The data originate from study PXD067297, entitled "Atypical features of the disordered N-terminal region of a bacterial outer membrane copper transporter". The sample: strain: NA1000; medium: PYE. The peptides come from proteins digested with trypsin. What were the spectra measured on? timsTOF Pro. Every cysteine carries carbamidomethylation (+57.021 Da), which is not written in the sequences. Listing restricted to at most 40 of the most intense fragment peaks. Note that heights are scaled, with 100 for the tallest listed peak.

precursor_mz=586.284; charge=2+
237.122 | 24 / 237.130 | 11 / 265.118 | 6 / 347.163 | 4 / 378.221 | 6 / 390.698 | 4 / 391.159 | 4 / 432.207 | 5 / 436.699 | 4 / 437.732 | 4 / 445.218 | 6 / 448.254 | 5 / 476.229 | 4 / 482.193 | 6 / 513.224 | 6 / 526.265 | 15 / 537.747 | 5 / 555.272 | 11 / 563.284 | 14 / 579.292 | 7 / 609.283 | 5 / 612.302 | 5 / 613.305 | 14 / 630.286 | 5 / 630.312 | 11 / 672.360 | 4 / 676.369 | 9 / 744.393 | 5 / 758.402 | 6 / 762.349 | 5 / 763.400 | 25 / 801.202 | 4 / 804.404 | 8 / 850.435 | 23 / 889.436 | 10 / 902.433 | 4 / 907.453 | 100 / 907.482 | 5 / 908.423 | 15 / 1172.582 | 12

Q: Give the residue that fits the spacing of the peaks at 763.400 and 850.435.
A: They sit 87.035 apart, and that matches serine (S) (residue mass 87.032).

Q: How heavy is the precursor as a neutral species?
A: 1170.553 Da, i.e. (m/z − 1.00728) × 2.

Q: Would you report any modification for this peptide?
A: No.

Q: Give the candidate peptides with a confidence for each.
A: TYGSSIDAVMK
Reliability: 0.99

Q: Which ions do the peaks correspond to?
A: [(448.254, "y(4)"), (563.284, "y(5)"), (676.369, "y(6)"), (763.400, "y(7)"), (850.435, "y(8)"), (907.453, "y(9)"), (265.118, "b(2)"), (609.283, "b(6)"), (889.436, "y(9)-H2O"), (391.159, "b(4)-H2O"), (237.122, "a(2)")]